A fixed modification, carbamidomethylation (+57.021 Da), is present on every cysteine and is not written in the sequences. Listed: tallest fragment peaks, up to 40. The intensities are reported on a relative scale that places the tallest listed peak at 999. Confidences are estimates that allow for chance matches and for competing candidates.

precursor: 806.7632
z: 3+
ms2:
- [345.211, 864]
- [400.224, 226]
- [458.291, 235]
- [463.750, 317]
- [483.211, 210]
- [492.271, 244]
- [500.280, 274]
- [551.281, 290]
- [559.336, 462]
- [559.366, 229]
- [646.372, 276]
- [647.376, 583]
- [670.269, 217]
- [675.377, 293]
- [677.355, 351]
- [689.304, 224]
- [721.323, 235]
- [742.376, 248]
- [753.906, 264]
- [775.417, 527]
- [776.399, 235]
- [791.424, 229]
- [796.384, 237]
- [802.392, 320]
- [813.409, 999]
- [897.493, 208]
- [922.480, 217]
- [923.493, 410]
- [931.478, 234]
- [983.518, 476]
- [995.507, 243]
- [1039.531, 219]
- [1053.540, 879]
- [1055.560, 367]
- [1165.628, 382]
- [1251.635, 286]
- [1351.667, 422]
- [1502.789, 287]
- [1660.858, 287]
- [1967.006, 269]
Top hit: KEQLENALGAISLEFESTLPTK
Estimated confidence: 99%
Modifications: none
Elemental formula: C107H176N26O37
Calculated mass: 2417.2690 Da
Error: -0.5 ppm
Explained intensity: 41%
Backbone bonds with an ion: 11 of 21
Protein's organism: Mus musculus
Order not shown by the fragments: K1-N6, A10-I11, S12-E14, P20-K22
Fragment matches: 345.211 = y3, 458.291 = y4, 463.750 = b8^2, 492.271 = b9^2, 559.336 = y5, 646.372 = y6, 675.377 = b13-18^2, 742.376 = b6, 775.417 = y7, 796.384 = b7-17, 813.409 = b7, 922.480 = y8, 983.518 = b9, 1251.635 = y11

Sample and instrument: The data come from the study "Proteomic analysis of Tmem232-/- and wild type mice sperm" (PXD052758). Sample origin: Mus musculus. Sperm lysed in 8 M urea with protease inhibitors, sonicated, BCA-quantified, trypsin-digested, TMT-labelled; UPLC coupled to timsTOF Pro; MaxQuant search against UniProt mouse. Sample conditions: material: sperm from caudal epididymis; time: 8 weeks old; multiplexed genotypes: Tmem232 knockout and wild type. Peptides were generated by digestion with trypsin. The data come from timsTOF Pro. Fragment m/z values are singly charged equivalents where a charge could be assigned, and as recorded otherwise.